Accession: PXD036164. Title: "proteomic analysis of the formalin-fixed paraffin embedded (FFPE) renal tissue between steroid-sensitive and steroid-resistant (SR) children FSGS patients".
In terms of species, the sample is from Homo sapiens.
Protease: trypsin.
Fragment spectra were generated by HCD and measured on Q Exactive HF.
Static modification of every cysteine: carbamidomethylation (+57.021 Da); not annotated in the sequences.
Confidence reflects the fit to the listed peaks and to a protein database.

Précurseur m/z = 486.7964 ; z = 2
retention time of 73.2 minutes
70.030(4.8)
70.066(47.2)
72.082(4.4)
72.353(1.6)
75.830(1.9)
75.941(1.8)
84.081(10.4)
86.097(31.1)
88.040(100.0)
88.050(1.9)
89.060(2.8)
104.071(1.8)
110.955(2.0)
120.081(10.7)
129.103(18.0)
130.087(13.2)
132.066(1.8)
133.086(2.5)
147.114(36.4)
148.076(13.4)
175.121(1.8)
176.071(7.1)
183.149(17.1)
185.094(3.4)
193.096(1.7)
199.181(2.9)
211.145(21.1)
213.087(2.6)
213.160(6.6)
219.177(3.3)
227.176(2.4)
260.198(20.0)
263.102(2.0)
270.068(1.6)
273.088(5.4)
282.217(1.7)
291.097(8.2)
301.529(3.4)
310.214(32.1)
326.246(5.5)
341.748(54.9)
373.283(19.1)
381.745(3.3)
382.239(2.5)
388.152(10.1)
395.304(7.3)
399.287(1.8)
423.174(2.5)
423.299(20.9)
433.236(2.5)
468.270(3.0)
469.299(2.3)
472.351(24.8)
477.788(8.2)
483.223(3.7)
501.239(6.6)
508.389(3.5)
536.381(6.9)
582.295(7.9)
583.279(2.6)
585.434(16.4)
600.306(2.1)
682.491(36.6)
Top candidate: (+27.99)-FDPLVILK, 80%
Observed mass: 971.578 Da
Matched peaks:
m/z 88.04: D immonium
m/z 341.75: y6²⁺
m/z 70.07: P immonium
m/z 682.49: y6
m/z 147.11: y1
m/z 310.21: int. PLV
m/z 86.10: L/I immonium
m/z 472.35: y4
m/z 211.15: int. PL
m/z 423.30: int. PLVI
m/z 260.20: y2
m/z 373.28: y3
m/z 129.10: y1-H2O
m/z 183.15: int. PL-CO
m/z 585.43: y5
m/z 148.08: a1
m/z 130.09: y1-NH3
m/z 120.08: F immonium
m/z 84.08: K-NH3 immonium
m/z 388.15: b3
m/z 291.10: b2
m/z 477.79: parent-H2O²⁺
m/z 582.30: b5-H2O
m/z 176.07: b1
m/z 536.38: int. PLVIL
m/z 213.16: int. LV
m/z 501.24: b4
m/z 326.25: int. LVI
m/z 273.09: b2-H2O
m/z 72.08: V immonium
m/z 483.22: b4-H2O
m/z 185.09: int. DP-CO
m/z 199.18: int. IL-CO
m/z 213.09: int. DP
m/z 227.18: int. IL
m/z 600.31: b5
m/z 263.10: a2